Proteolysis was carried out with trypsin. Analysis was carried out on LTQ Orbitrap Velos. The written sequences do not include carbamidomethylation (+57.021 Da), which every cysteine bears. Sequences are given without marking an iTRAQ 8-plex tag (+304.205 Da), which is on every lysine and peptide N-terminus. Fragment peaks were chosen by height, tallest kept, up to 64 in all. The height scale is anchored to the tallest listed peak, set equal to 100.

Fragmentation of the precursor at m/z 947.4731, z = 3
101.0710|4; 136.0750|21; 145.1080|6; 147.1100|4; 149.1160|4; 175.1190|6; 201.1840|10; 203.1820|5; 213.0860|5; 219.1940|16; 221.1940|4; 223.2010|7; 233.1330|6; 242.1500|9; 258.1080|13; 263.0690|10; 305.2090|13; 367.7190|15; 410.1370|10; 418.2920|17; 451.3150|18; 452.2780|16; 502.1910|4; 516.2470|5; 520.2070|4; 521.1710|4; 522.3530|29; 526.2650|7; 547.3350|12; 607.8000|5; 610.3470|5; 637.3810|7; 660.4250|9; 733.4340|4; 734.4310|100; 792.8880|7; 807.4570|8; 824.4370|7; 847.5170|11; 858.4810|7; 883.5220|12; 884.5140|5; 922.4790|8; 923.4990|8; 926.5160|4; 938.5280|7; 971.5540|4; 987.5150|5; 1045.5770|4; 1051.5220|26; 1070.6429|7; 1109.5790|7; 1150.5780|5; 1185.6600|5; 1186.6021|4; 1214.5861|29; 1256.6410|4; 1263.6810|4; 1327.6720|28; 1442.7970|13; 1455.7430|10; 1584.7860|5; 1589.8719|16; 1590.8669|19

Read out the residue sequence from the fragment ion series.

The precursor ion at m/z 947.4731 carries charge 3+, so its neutral mass is 2839.397 Da.

The y series is read from the C-terminus and starts from water plus a proton (19.018):
y1 451.3150: +432.2972 = K(+304.21)
y2 522.3530: +71.0380 = A
y3 637.3810: +115.0280 = D
y4 734.4310: +97.0500 = P
y5 847.5170: +113.0860 = L/I
y7 1109.5790: +262.0620 = a gap consistent with D + M(+15.99), or M + M
y8 1256.6410: +147.0620 = F
What remains between the final y ion and the whole peptide (MH+)? 1583.76 = unidentified residues

b ladder, read from the N-terminal end, beginning with a proton (1.007):
b1 418.2920: +417.2847 = L/I with the terminal +304.21
b2 547.3350: +129.0430 = E
b3 660.4250: +113.0900 = L/I
b4 807.4570: +147.0320 = M(+15.99)
b5 922.4790: +115.0220 = D
b6 1051.5220: +129.0430 = E
b7 1214.5861: +163.0641 = Y
b8 1327.6720: +113.0859 = L/I
b9 1455.7430: +128.0710 = Q
b10 1584.7860: +129.0430 = E

Putting the steps together: LELM[+15.9949]DEYLQEF[262.0620]LPDAK. This is not a full sequence. Each L may be isoleucine.

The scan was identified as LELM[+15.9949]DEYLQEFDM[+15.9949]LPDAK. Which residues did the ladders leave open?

262.0620 Da is DM[+15.9949], whose residues add up to 262.062.
Total: 2839.412 Da calculated, 2839.397 Da from the precursor.

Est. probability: 0.99
Annotation:
- y4, 734.4310
- b7, 1214.5861
- y2, 522.3530
- b8, 1327.6720
- b6, 1051.5220
- imm Y, 136.0750
- y1, 451.3150
- b1, 418.2920
- y4(2+), 367.7190
- tag ion, 305.2090
- int QE, 258.1080
- b2, 547.3350
- y5, 847.5170
- int M[+15.9949]D, 263.0690
- b9, 1455.7430
- int FDM[+15.9949], 410.1370
- int LQ, 242.1500
- b3, 660.4250
- b5, 922.4790
- b4, 807.4570
- y7, 1109.5790
- y3, 637.3810
- b5-CH4SO, 858.4810
- b10, 1584.7860
- int PD, 213.0860
- imm Q, 101.0710
- y8, 1256.6410
- y7-CH4SO, 1045.5770